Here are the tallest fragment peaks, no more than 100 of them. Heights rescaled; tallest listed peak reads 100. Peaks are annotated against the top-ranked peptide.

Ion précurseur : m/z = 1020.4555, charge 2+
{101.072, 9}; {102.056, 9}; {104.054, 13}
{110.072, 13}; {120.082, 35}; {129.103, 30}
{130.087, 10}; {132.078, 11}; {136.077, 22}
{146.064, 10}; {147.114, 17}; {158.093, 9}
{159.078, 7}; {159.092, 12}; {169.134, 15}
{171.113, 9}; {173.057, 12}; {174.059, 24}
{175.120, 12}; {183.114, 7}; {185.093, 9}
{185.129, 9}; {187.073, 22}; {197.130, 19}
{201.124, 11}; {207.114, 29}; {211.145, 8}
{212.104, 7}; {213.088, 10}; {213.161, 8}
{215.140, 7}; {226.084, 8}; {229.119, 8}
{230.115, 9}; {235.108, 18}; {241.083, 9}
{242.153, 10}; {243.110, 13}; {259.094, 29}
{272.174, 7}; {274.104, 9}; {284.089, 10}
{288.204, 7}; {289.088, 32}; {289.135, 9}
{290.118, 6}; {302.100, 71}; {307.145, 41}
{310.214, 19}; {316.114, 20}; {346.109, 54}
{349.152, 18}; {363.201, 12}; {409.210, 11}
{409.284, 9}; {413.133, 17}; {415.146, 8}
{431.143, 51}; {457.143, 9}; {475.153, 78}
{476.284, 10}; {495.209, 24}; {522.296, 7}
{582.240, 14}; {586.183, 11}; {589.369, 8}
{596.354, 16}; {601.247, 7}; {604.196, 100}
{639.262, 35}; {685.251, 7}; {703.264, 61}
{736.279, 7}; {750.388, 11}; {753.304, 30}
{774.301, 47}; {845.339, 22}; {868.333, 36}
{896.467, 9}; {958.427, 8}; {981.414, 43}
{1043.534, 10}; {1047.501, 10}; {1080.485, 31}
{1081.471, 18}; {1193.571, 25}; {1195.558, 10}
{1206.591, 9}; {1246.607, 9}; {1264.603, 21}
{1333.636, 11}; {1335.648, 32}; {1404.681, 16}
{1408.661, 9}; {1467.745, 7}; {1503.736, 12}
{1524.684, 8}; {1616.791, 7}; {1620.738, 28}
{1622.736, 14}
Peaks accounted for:
120.082 F immonium
207.114 a(2)
1620.738 y(13)
136.077 Y immonium
235.108 b(2)
349.152 b(3)
175.120 y(1)
363.201 y(3)
476.284 y(4)
1043.534 y(8)
1408.661 y(11)
158.093 y(1)-NH3
896.467 y(7)
1206.591 y(9)
589.369 y(5)
Call: SFNAPDSDYFC(cam)FLLSTR
Confidence: fairly high
Mods: carbamidomethylation on C11
Chemical formula: C92H130N22O29S
Calculated mass: 2038.9095 Da
Precursor mass error: -6.4 ppm
Bond coverage: 11 of 16
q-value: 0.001
Precursor neutral mass: 2038.896 Da
Residues the ladder does not order: S1-F2, P5-D6, S7-D8, C11-F12, S15-T16

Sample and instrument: The sample was prepared from Candida albicans. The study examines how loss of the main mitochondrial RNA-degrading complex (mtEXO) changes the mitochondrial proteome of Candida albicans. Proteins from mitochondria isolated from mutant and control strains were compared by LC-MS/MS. Cleaved with trypsin. Acquisition: HCD on LTQ Orbitrap Elite.